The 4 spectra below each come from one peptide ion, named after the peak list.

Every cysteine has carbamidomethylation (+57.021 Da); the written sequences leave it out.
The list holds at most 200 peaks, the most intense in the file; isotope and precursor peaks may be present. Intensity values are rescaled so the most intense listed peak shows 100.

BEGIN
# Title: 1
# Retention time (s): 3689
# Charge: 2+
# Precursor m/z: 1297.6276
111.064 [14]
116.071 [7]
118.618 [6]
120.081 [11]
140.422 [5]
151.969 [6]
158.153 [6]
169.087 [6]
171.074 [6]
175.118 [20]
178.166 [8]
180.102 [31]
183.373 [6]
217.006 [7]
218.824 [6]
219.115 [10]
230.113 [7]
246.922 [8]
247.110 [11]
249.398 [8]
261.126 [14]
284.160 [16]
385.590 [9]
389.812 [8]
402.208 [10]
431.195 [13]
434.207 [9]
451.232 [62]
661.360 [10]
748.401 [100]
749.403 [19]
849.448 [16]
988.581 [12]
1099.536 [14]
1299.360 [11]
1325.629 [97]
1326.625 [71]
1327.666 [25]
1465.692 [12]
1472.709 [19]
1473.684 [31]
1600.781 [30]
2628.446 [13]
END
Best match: TSLLM(+15.99)VFADGAFPESYTPTVFER
Reliability: 0.90
Bonds covered: 9 of 22; Observed mass: 2593.241 Da
Ion assignments: 120.081 is Imm-F, 171.074 is b2-H2O, 175.118 is y1, 219.115 is int FA, 247.110 is int M(+15.99)V, 261.126 is int LM(+15.99), 284.160 is b3-H2O, 434.207 is y3-NH3, 451.232 is y3, 661.360 is b6, 748.401 is y6, 749.403 is y6 iso1, 849.448 is y7, 1099.536 is y9, 1325.629 is y11, 1326.625 is y11 iso1, 1472.709 is y12, 1600.781 is y14

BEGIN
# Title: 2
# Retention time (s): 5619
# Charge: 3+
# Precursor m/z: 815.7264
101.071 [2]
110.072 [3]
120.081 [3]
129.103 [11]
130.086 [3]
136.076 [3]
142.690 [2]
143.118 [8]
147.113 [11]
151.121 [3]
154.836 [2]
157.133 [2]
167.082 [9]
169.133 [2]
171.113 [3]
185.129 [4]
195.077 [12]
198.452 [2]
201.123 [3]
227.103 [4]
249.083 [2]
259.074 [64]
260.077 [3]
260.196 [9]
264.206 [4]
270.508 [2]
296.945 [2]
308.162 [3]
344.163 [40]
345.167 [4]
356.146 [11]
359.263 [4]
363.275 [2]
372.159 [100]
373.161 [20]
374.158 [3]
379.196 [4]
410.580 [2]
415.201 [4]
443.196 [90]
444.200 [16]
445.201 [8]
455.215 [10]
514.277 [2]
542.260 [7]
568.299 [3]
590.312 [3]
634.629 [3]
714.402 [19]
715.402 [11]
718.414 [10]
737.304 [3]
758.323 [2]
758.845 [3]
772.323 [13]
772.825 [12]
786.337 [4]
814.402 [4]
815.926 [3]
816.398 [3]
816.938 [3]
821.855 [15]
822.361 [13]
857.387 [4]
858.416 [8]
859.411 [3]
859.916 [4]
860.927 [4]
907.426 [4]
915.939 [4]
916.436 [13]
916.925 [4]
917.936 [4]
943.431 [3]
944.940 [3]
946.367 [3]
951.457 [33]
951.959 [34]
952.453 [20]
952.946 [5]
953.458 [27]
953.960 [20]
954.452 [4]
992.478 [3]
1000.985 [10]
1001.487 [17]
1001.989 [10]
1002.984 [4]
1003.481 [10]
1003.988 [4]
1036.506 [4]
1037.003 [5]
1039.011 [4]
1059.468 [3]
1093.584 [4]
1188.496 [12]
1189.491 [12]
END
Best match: Q(+0.98)MIAVADENQNHHLEPEEVLK
Reliability: 0.98
Bonds covered: 10 of 20; Observed mass: 2444.157 Da
Ion assignments: 101.071 is Imm-Q, 110.072 is Imm-H, 129.103 is y1-H2O, 130.086 is y1-NH3, 147.113 is y1, 260.196 is y2, 359.263 is y3, 714.402 is y6, 715.402 is y6 iso1, 857.387 is b15-H2O(2+), 858.416 is y14(2+), 907.426 is y15-NH3(2+), 915.939 is y15(2+), 951.457 is y16(2+), 951.959 is y16(2+) iso1, 952.453 is y16(2+) iso2, 992.478 is y17-NH3(2+), 1000.985 is y17(2+), 1001.487 is y17(2+) iso1, 1001.989 is y17(2+) iso2, 1036.506 is y18(2+), 1037.003 is y18(2+) iso1, 1093.584 is y9

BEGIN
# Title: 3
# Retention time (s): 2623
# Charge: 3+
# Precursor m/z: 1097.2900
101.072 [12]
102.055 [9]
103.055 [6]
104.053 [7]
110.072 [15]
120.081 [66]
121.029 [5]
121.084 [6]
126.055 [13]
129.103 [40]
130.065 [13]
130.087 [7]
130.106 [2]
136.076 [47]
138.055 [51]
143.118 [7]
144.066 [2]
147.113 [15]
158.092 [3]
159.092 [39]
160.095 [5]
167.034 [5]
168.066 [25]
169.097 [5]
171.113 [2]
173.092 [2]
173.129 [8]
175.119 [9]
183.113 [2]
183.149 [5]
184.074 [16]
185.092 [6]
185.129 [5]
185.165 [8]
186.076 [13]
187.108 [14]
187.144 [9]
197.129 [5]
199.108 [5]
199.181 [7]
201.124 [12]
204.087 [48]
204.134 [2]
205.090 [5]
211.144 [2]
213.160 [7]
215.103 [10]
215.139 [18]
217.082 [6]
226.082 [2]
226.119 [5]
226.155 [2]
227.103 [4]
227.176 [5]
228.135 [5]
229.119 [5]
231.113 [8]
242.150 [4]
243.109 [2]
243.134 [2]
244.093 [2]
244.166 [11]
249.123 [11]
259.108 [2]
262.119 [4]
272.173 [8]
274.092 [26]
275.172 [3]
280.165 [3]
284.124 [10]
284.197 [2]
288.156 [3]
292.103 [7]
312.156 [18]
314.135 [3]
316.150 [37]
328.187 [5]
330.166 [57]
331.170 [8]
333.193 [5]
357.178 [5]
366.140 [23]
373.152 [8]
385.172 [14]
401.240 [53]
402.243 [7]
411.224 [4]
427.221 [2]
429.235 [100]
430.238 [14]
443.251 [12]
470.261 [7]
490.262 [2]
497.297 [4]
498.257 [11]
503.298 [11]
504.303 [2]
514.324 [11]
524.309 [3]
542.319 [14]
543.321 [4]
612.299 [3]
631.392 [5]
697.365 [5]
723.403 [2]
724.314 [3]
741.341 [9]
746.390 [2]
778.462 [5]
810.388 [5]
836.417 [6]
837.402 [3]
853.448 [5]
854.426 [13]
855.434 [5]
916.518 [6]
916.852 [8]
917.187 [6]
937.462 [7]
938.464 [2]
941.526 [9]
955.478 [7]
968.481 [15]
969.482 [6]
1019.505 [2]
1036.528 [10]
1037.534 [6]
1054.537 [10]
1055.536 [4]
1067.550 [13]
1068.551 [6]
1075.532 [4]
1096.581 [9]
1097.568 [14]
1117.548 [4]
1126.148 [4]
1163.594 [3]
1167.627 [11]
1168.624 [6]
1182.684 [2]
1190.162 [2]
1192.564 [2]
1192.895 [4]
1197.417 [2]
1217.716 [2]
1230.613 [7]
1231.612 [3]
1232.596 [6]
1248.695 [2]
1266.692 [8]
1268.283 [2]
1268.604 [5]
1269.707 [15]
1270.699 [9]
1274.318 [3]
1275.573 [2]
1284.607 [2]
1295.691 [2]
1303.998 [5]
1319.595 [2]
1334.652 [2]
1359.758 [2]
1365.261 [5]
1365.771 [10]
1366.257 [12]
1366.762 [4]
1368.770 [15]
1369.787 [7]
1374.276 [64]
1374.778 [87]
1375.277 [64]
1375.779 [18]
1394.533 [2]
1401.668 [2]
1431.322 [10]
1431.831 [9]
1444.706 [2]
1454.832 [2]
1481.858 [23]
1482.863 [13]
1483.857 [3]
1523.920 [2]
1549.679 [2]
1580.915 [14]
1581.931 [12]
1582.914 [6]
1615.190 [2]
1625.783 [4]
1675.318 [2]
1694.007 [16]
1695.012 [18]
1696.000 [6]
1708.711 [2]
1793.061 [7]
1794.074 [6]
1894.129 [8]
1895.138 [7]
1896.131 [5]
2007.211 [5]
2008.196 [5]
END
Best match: ITDVIPSEAINELTVLVLVNTIYFKGLWK isolated at M+1
Reliability: 0.90
Bonds covered: 19 of 28; Observed mass: 3288.848 Da (M+1 peak)
Ion assignments: 102.055 is Imm-E, 120.081 is Imm-F, 121.084 is Imm-F iso1, 129.103 is y1-H2O, 130.087 is y1-NH3, 130.106 is y1-H2O iso1, 136.076 is Imm-Y, 143.118 is int GL-CO, 147.113 is y1, 159.092 is Imm-W, 160.095 is Imm-W iso1, 171.113 is int GL, 173.129 is int TV-CO, 183.113 is int TV-H2O, 183.149 is int IP-CO, 185.092 is int PS, 185.129 is int AI, 185.165 is int VI-CO, 187.108 is int DV-CO, 187.144 is a2, 197.129 is b2-H2O, 201.124 is int TV, 211.144 is int IP, 213.160 is int VI, 215.103 is int DV, 215.139 is b2, 217.082 is int TD, 226.082 is int NE-H2O, 228.135 is int IN, 243.134 is int EL, 244.093 is int NE, 312.156 is b3-H2O, 314.135 is int PSE, 316.150 is int TDV, 328.187 is int DVI, 330.166 is b3, 331.170 is b3 iso1, 333.193 is y2, 357.178 is int INE, 385.172 is int PSEA, 401.240 is a4, 402.243 is a4 iso1, 411.224 is b4-H2O, 427.221 is int IPSE, 429.235 is b4, 430.238 is b4 iso1, 443.251 is int ELTV, 470.261 is int INEL, 498.257 is int PSEAI, 503.298 is y4, 504.303 is y4 iso1, 514.324 is a5, 524.309 is b5-H2O, 542.319 is b5, 543.321 is b5 iso1, 612.299 is int PSEAIN, 631.392 is y5, 778.462 is y6, 941.526 is y7, 1217.716 is y21(2+), 1269.707 is y10, 1365.261 is y24-H2O(2+), 1365.771 is y24-NH3(2+), 1368.770 is y11, 1374.276 is y24(2+), 1374.778 is y24(2+) iso1, 1375.277 is y24(2+) iso2, 1375.779 is y24(2+) iso3, 1481.858 is y12, 1482.863 is y12 iso1, 1483.857 is y12 iso2, 1580.915 is y13, 1581.931 is y13 iso1, 1694.007 is y14, 1695.012 is y14 iso1, 1793.061 is y15, 1794.074 is y15 iso1, 1894.129 is y16, 1895.138 is y16 iso1, 1896.131 is y16 iso2, 2007.211 is y17

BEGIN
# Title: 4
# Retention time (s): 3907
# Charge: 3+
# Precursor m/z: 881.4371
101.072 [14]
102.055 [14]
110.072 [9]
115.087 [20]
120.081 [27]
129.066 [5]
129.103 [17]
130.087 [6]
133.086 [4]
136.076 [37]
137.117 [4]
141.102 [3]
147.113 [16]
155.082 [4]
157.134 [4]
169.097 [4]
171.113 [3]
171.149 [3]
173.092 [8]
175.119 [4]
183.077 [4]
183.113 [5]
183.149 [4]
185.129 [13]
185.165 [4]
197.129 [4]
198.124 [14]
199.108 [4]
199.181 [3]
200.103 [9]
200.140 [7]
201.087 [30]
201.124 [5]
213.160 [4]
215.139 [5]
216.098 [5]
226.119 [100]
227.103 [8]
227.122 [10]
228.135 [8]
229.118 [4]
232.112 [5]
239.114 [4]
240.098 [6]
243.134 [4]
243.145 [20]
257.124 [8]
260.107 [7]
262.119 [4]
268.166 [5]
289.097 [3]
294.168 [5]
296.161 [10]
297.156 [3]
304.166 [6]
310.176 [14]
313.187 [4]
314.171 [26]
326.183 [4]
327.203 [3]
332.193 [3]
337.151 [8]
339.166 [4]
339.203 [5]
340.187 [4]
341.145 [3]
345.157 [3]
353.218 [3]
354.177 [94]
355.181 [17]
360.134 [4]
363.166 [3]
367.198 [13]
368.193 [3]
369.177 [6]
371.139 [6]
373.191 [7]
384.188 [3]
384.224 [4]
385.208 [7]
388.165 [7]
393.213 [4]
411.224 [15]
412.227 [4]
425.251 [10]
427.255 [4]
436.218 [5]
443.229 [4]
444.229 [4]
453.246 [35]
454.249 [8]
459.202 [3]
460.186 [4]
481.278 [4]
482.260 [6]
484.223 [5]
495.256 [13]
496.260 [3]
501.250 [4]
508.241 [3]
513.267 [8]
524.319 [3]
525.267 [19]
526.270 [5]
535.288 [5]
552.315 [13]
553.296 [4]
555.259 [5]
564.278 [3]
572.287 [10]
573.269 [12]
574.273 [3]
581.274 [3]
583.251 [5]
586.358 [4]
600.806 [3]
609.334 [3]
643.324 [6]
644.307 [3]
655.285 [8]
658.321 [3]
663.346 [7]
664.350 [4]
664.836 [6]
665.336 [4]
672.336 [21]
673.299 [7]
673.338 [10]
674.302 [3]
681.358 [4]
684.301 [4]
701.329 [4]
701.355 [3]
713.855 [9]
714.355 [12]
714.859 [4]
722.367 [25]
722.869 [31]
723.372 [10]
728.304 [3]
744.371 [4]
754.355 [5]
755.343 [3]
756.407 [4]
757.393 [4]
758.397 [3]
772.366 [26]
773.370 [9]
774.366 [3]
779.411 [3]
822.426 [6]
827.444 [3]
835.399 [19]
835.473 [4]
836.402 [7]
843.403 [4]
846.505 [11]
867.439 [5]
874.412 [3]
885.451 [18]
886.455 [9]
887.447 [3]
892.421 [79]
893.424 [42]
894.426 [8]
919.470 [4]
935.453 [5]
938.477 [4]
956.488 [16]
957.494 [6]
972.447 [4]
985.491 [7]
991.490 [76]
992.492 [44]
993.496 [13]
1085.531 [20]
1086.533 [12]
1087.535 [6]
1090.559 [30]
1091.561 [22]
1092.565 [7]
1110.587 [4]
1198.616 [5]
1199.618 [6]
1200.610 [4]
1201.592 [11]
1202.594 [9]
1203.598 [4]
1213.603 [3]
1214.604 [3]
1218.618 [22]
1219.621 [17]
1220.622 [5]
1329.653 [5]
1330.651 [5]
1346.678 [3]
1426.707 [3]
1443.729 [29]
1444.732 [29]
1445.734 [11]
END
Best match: EALAQCVLAEIPQQVVGYFNTYK isolated at M+1
Reliability: 0.85
Bonds covered: 21 of 22; Observed mass: 2641.289 Da (M+1 peak)
Ion assignments: 101.072 is Imm-Q, 102.055 is a1, 120.081 is Imm-F, 129.103 is y1-H2O, 130.087 is y1-NH3, 136.076 is Imm-Y, 147.113 is y1, 157.134 is int AL-CO, 173.092 is a2, 183.077 is b2-H2O, 185.129 is int AL, 185.165 is int VL-CO, 198.124 is int PQ-CO, 200.103 is int AQ, 200.140 is int QV-CO, 201.087 is b2, 213.160 is int VL, 215.139 is int EI-CO, 216.098 is int NT, 226.119 is int PQ, 227.122 is int PQ iso1, 228.135 is int QV, 232.112 is int CV-CO, 243.134 is int EI, 257.124 is int QQ, 260.107 is int CV, 262.119 is int FN, 289.097 is int QC, 296.161 is b3-H2O, 310.176 is y2, 313.187 is int LAQ, 314.171 is b3, 327.203 is int QVV, 339.203 is int IPQ, 340.187 is int EIP, 345.157 is int FNT-H2O, 354.177 is int PQQ, 355.181 is int PQQ iso1, 360.134 is int AQC, 363.166 is int FNT, 367.198 is b4-H2O, 373.191 is int CVL, 384.224 is int ALAQ, 385.208 is b4, 388.165 is int QCV, 393.213 is y3-H2O, 411.224 is y3, 412.227 is y3 iso1, 427.255 is int LAEI, 444.229 is int CVLA, 453.246 is int PQQV, 454.249 is int PQQV iso1, 459.202 is int AQCV, 495.256 is b5-H2O, 496.260 is b5-H2O iso1, 501.250 is int QCVL, 508.241 is y4-NH3, 513.267 is b5, 525.267 is y4, 526.270 is y4 iso1, 552.315 is int PQQVV, 600.806 is y10-H2O(2+), 609.334 is int PQQVVG, 655.285 is b6-H2O, 664.836 is y11-H2O(2+), 665.336 is y11-H2O(2+) iso1, 672.336 is y5, 673.299 is b6, 673.338 is y5 iso1, 674.302 is b6 iso1, 713.855 is y12-NH3(2+), 714.355 is y12-NH3(2+) iso1, 714.859 is y12-NH3(2+) iso2, 722.367 is y12(2+), 722.869 is y12(2+) iso1, 723.372 is y12(2+) iso2, 744.371 is a7, 754.355 is b7-H2O, 755.343 is b7-NH3, 772.366 is b7, 773.370 is b7 iso1, 835.399 is y6, 836.402 is y6 iso1, 867.439 is b8-H2O, 874.412 is y7-H2O, 885.451 is b8, 886.455 is b8 iso1, 892.421 is y7, 893.424 is y7 iso1, 894.426 is y7 iso2, 938.477 is b9-H2O, 956.488 is b9, 957.494 is b9 iso1, 991.490 is y8, 992.492 is y8 iso1, 993.496 is y8 iso2, 1085.531 is b10, 1086.533 is b10 iso1, 1087.535 is b10 iso2, 1090.559 is y9, 1091.561 is y9 iso1, 1092.565 is y9 iso2, 1198.616 is b11, 1199.618 is b11 iso1, 1201.592 is y10-NH3, 1202.594 is y10-NH3 iso1, 1203.598 is y10-NH3 iso2, 1218.618 is y10, 1219.621 is y10 iso1, 1220.622 is y10 iso2, 1329.653 is y11-NH3, 1330.651 is y11-NH3 iso1, 1346.678 is y11, 1426.707 is y12-NH3, 1443.729 is y12, 1444.732 is y12 iso1, 1445.734 is y12 iso2

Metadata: The sample was taken from Homo sapiens. For digestion, trypsin was used. These are HCD spectra.